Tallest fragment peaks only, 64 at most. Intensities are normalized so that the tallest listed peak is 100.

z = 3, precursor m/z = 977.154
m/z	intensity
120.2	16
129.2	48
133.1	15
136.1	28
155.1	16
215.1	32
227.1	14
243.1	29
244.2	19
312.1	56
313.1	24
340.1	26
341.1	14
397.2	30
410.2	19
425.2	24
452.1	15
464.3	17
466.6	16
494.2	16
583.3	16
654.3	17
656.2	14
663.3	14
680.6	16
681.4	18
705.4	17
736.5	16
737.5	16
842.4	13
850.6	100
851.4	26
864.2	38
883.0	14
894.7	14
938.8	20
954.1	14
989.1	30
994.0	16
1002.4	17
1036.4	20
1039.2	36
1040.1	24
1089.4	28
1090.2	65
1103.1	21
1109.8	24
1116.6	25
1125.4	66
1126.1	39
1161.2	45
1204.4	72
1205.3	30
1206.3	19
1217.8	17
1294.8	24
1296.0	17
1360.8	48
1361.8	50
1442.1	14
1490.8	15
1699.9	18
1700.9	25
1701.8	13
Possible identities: {"LES[Phospho]LSAATTFEPLEPVKDTDIQGFLK": "probable, 90%", "LESLS[Phospho]AATTFEPLEPVKDTDIQGFLK": "outside chance, 5%"}
Mods: phosphorylation on S3
Matched intensity: 45%
Taxon: Xenopus laevis
Order not fixed by the main ion series: L1-E2, S5-A6, T9-E11, P12-E14, P15-K17, D18-D20, I21-Q22, G23-K26
Assignments (first sequence): 850.6: y15++, 1204.4: y22++, 1125.4: y20++, 312.1: b3-H3PO4, 1361.8: y12 13C, 1360.8: y12, 129.2: y1-H2O, 1039.2: y18++, 215.1: a2, 243.1: b2, 1089.4: y19++, 425.2: b4-H3PO4, 1036.4: y9, 410.2: b3, 1699.9: y15, 464.3: y4, 705.4: y6, 654.3: b7-H3PO4, 736.5: b14-H3PO4++ or y13-H2O++, 120.2: imm(F), 583.3: b6-H3PO4, 663.3: b6-H2O

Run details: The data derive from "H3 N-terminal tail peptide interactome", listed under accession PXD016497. The sample was prepared from Xenopus laevis. Conditions of this sample: material: egg extract; extract: biotinylated H3.3 N-terminal tail peptide pull-down, streptavidin beads. Protein cleavage by trypsin. Fragmentation by HCD; spectra measured on Orbitrap Fusion. Fragment masses are of low resolution, good to about 0.5 m/z.